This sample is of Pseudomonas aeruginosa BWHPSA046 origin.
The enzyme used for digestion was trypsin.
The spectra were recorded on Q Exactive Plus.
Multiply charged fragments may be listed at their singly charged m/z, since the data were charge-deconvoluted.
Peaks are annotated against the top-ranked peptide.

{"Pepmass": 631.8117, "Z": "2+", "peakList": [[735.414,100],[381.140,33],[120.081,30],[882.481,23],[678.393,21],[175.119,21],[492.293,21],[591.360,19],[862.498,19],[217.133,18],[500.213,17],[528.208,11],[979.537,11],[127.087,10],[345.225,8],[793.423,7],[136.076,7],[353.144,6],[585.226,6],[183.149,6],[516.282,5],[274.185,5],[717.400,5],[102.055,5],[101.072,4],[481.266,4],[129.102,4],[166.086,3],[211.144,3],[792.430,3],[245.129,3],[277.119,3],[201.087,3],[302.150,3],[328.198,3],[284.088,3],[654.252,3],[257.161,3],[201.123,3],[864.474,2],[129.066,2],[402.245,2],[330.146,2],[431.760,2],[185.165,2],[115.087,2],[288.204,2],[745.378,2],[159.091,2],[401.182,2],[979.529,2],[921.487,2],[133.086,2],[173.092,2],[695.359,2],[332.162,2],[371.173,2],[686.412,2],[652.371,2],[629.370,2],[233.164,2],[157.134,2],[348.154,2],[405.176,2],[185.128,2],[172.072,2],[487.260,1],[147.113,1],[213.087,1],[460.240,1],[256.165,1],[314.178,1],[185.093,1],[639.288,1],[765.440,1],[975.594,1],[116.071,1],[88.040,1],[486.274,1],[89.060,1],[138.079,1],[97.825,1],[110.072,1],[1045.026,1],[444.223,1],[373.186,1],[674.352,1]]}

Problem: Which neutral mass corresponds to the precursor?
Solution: Subtract 1.00728 from the m/z and multiply the result by 2: 1261.609 Da.

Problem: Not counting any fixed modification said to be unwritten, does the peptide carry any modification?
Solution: Yes; cyclisation to pyroglutamate on the N-terminus.

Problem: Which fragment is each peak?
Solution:
y1: 175.119
y2: 274.185
y3: 345.225
y4: 492.293
y5: 591.360
y6: 678.393
y7: 735.414
y8: 882.481
y9: 979.537
b3: 284.088
b4: 381.140
b5: 528.208
b6: 585.226
y2-NH3: 257.161
y3-NH3: 328.198
y7-H2O: 717.400
y8-H2O: 864.474
y9-H2O²⁺: 481.266
b7-H2O: 654.252
a4: 353.144
a5: 500.213
int DP-CO: 185.093
int DP: 213.087
int PF-CO: 217.133
int PF: 245.129
int PFG: 302.150
imm D: 88.040
imm Q: 101.072
imm F: 120.081

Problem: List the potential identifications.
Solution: [-17.0265]-QGDPFGSVFAVR
How sure: high

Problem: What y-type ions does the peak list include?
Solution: y1, y2, y3, y4, y5, y6, y7, y8 and y9.

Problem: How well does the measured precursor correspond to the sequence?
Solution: Theoretical m/z 631.8118; mass error -0.2 ppm.

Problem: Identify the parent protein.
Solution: Transcriptional activator protein anr (anr, P23926), residues 56 to 67.